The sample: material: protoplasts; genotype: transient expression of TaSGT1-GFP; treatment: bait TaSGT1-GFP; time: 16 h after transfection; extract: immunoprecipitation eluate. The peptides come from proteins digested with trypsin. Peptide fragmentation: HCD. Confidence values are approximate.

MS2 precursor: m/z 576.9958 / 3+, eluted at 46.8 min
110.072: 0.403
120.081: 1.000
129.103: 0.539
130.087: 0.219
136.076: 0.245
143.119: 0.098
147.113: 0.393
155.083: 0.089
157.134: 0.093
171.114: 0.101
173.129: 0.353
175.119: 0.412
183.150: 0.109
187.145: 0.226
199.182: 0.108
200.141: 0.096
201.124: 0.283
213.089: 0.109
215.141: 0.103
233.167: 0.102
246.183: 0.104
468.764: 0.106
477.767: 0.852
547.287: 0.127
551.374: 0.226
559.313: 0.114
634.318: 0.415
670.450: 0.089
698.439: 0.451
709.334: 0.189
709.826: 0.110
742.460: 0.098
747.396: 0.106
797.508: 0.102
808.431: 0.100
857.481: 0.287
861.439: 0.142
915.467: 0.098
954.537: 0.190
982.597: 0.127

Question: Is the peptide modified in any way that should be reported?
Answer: None to report.

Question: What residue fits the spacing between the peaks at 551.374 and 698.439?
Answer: The gap comes to 147.065. The residue that fits is phenylalanine (F), residue mass 147.068.

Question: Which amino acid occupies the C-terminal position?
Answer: Arginine [R].

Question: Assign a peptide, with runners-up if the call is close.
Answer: RIPALFVANISSGEVR, probability 99%

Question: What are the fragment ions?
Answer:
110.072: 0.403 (none)
120.081: 1.000 (imm(F))
129.103: 0.539 (none)
130.087: 0.219 (none)
136.076: 0.245 (none)
143.119: 0.098 (none)
147.113: 0.393 (none)
155.083: 0.089 (none)
157.134: 0.093 (none)
171.114: 0.101 (none)
173.129: 0.353 (none)
175.119: 0.412 (y1)
183.150: 0.109 (none)
187.145: 0.226 (none)
199.182: 0.108 (none)
200.141: 0.096 (none)
201.124: 0.283 (none)
213.089: 0.109 (none)
215.141: 0.103 (none)
233.167: 0.102 (none)
246.183: 0.104 (none)
468.764: 0.106 (none)
477.767: 0.852 (none)
547.287: 0.127 (y5)
551.374: 0.226 (b5)
559.313: 0.114 (none)
634.318: 0.415 (y6)
670.450: 0.089 (none)
698.439: 0.451 (b6)
709.334: 0.189 (none)
709.826: 0.110 (none)
742.460: 0.098 (none)
747.396: 0.106 (y7)
797.508: 0.102 (b7)
808.431: 0.100 (none)
857.481: 0.287 (none)
861.439: 0.142 (y8)
915.467: 0.098 (y9-NH3)
954.537: 0.190 (none)
982.597: 0.127 (b9)